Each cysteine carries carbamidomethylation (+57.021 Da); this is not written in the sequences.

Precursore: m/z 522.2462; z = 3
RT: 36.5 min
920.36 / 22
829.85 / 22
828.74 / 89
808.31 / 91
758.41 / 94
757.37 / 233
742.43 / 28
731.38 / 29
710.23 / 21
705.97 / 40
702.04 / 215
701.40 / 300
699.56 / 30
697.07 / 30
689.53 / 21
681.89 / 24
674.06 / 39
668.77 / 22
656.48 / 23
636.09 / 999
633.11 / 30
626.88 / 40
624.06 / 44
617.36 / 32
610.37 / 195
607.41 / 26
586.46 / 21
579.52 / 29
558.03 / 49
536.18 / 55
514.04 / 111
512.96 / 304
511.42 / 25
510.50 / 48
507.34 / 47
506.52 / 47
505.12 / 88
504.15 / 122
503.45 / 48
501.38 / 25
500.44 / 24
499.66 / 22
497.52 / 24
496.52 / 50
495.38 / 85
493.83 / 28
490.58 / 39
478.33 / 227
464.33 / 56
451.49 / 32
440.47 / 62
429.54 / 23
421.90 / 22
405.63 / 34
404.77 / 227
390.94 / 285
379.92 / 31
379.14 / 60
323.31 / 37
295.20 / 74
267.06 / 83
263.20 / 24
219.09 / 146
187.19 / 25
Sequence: YMRPPYFDYNAK - 99%
Molecular formula: C74H101N17O19S; Precursor mass error: -0.8 ppm; Explained intensity: 49%; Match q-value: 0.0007; Measured neutral mass: 1563.717 Da; Specificity: one end was not made by the enzyme
What each peak is:
267.06,a2
295.20,b2
404.77,b6 2+
478.33,b7 2+ or y4-NH3
495.38,y4
558.03,y9 2+
610.37,y5
636.09,y10 2+
701.40,y11 2+
757.37,y6
758.41,y6 isotope
808.31,b6
920.36,y7

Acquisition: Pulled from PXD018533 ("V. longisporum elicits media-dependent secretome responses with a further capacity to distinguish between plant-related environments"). The sample is from Verticillium longisporum. Sample details: strain: Vl43; material: culture supernatant (exoproteome); medium: simulated xylem medium; time: 4 days in test medium after 4 days pre-culture. Digestion: trypsin. Mass spectrometer: LTQ Orbitrap Velos. Fragmentation method: CID. Fragment tolerance: 0.5 m/z.